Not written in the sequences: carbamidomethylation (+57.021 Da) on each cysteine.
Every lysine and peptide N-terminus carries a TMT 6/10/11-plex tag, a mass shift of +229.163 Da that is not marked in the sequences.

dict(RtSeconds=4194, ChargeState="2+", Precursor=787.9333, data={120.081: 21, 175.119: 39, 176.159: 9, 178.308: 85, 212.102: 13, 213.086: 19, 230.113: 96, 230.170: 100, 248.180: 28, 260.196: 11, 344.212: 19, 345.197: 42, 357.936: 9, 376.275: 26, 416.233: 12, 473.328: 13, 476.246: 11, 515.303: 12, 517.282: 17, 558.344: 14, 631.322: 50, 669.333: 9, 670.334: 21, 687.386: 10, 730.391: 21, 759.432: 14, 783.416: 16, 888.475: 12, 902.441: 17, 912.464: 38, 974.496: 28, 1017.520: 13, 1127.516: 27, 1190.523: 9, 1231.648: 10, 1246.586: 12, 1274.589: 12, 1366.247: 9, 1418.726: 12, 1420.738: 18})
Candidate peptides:
- NTIEETGILAER - near certain
Molecular formula: C64[13C]4H116N17[15N]O24 | Matched intensity: 27% | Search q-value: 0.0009 | Measured neutral mass: 1573.852 Da
Peak annotations: y1 = 175.119, tag ion = 230.170, b1 = 344.212, b3 = 558.344, b4 = 687.386, y7 = 759.432, y8 = 888.475, b7 = 974.496, y9 = 1017.520, y11 = 1231.648

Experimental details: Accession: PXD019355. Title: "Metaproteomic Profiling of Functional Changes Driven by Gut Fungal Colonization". Species: Mus musculus. Recorded for this sample: material: jejunal tissue. The proteins underwent trypsin digestion. Acquisition details: instrument Orbitrap Fusion Lumos, fragmentation HCD.